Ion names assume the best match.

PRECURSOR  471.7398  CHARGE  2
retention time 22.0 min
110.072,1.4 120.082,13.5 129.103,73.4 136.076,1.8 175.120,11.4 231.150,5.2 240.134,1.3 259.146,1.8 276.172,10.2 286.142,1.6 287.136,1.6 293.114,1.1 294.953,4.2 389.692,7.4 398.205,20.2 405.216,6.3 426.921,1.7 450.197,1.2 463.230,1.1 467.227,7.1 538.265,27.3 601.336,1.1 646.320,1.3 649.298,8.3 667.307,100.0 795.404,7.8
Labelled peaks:
* 120.08 = immonium F
* 136.08 = immonium Y
* 175.12 = y1+
* 259.15 = b2-NH3+
* 276.17 = b2+
* 287.14 = y2-NH3+
* 293.11 = internal YE
* 389.69 = y6-NH3++
* 398.21 = y6++
* 405.22 = b3+
* 450.20 = y3-NH3+
* 463.23 = parent-NH3++
* 467.23 = y3+
* 538.27 = y4+
* 649.30 = y5-H2O+
* 667.31 = y5+
* 795.40 = y6+
Assignment: FKEAYER (0.99)
Chemical formula: C43H63N11O13; Monoisotopic mass: 941.4607 Da; Precursor error: +4.6 ppm; Matched intensity: 71%; Bond coverage: 5 of 6; Protein's organism: Homo sapiens; Precursor neutral mass: 941.465 Da; Residues whose order the peaks leave open: Y5-E6

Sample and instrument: Species of origin: Homo sapiens. The proteins were cleaved with trypsin. Precursors were fragmented using HCD.